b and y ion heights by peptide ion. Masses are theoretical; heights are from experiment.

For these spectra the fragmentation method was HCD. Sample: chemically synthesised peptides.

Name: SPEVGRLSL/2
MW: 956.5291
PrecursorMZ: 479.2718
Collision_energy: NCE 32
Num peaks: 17
132.10 10 y1
185.09 31 b2
219.13 5 y2
313.67 1 b6(2+)
314.13 28 b3
370.21 6 b7(2+)
413.20 3 b4
413.72 1 b8(2+)
435.76 59 y8(2+)
488.32 2 y4
545.34 62 y5
626.33 2 b6
644.41 82 y6
739.41 3 b7
773.45 100 y7
826.44 3 b8
870.50 7 y8

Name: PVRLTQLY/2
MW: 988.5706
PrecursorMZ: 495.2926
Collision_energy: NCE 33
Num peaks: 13
182.08 47 y1
197.13 7 b2
284.18 4 b5(2+)
295.17 14 y2
348.21 35 b6(2+)
353.23 7 b3
404.76 5 b7(2+)
466.31 5 b4
567.36 19 b5
695.42 100 b6
793.46 8 y6
808.50 31 b7
892.53 7 y7

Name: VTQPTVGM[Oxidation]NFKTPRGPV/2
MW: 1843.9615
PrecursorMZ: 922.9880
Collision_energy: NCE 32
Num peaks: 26
201.12 4 b2
329.18 6 b3
426.23 4 b4
428.26 3 y4
508.29 3 y9(2+)
525.31 54 y5
527.28 3 b5
581.81 2 y10(2+)
610.32 11 y11(2+)
626.35 35 b6
659.85 10 y12(2+)
683.37 4 b7
709.36 3 b13(2+)
710.37 5 y13(2+)
754.46 15 y7
758.90 100 y14(2+)
822.93 3 y15(2+)
873.45 10 y16(2+)
901.53 10 y8
1015.57 13 y9
1162.60 5 y10
1219.63 31 y11
1318.69 8 y12
1320.66 4 b12
1419.74 5 y13
1516.79 29 y14

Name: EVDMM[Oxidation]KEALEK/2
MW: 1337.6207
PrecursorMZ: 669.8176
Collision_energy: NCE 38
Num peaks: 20
147.11 100 y1
229.12 18 b2
276.16 42 y2
344.15 36 b3
359.21 3 y6(2+)
389.24 30 y3
432.73 9 y7(2+)
460.28 60 y4
475.19 7 b4
498.25 13 y8(2+)
555.76 10 y9(2+)
589.32 58 y5
605.30 2 y10(2+)
622.22 2 b5
717.41 60 y6
864.45 19 y7
879.36 5 b7
950.40 7 b8
995.49 8 y8
1110.52 20 y9

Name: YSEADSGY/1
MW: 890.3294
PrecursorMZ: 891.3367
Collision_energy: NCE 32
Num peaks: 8
182.08 63 y1
239.10 54 y2
251.10 100 b2
326.13 36 y3
380.15 71 b3
451.18 41 b4
512.20 14 y5
566.21 38 b5

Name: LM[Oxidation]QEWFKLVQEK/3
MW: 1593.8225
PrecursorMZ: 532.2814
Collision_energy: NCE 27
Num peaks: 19
147.11 9 y1
261.13 20 b2
276.16 6 y2
372.73 6 y6(2+)
404.21 6 y3
446.27 6 y7(2+)
503.28 14 y4
518.23 6 b4
539.31 11 y8(2+)
603.83 11 y9(2+)
616.37 23 y5
660.34 9 b10(2+)
667.86 100 y10(2+)
704.31 3 b5
741.38 100 y11(2+)
744.46 11 y6
851.38 6 b6
891.53 6 y7
1077.61 6 y8

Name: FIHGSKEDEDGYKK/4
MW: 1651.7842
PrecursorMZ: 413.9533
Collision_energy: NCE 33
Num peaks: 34
147.11 79 y1
199.61 4 b3(2+)
219.64 18 y3(2+)
248.15 83 y4(2+)
261.16 10 b2
275.21 48 y2
305.48 2 b8(3+)
305.66 13 y5(2+)
335.69 2 b6(2+)
370.18 5 y6(2+)
371.18 1 y9(3+)
398.22 21 b3
400.19 4 y10(3+)
419.20 9 y11(3+)
427.70 11 y7(2+)
438.27 13 y3
455.24 3 b4
457.72 5 b8(2+)
460.20 3 b12(3+)
464.88 100 y12(3+)
492.22 4 y8(2+)
495.29 42 y4
502.58 8 y13(3+)
522.24 7 b9(2+)
542.27 5 b5
556.27 7 y9(2+)
579.76 2 b10(2+)
599.78 3 y10(2+)
610.32 27 y5
628.29 23 y11(2+)
696.82 7 y12(2+)
739.36 11 y6
854.39 11 y7
983.43 7 y8

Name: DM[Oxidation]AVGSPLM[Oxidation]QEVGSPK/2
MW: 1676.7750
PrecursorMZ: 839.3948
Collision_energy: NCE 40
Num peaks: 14
147.11 5 y1
244.17 22 y2
263.07 100 b2
331.20 5 y3
334.11 59 b3
388.22 8 y4
433.18 2 b4
487.29 9 y5
551.28 7 y10(2+)
616.33 5 y6
744.39 4 y7
891.42 2 y8
1101.56 2 y10
1245.61 1 y12

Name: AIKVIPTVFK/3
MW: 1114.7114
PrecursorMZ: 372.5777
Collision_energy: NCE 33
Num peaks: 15
147.11 55 y1
185.13 15 b2
197.13 6 y3(2+)
294.18 100 y2
296.18 14 y5(2+)
313.22 17 b3
393.25 30 y3
412.29 86 b4
466.30 2 y8(2+)
485.31 2 b9(2+)
494.30 32 y4
525.38 20 b5
591.35 31 y5
704.43 2 y6
803.50 1 y7

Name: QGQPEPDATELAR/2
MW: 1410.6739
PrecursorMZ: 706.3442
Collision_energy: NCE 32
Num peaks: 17
175.12 5 y1
186.09 15 b2
246.16 3 y2
314.15 36 b3
359.24 5 y3
436.73 14 y8(2+)
488.28 3 y4
540.24 1 b5
549.77 7 y10(2+)
589.33 6 y5
660.37 22 y6
775.39 4 y7
872.45 74 y8
1001.49 6 y9
1098.54 100 y10
1226.60 2 y11
1283.62 2 y12

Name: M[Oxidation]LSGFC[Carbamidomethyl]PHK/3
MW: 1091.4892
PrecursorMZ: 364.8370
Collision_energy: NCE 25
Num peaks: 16
147.11 20 y1
191.12 13 y3(2+)
261.13 9 b2
271.13 17 y4(2+)
284.17 32 y2
344.67 22 y5(2+)
373.18 27 y6(2+)
381.22 100 y3
405.18 6 b4
416.69 64 y7(2+)
473.23 7 y8(2+)
541.26 24 y4
552.25 6 b5
688.32 13 y5
745.35 16 y6
832.38 10 y7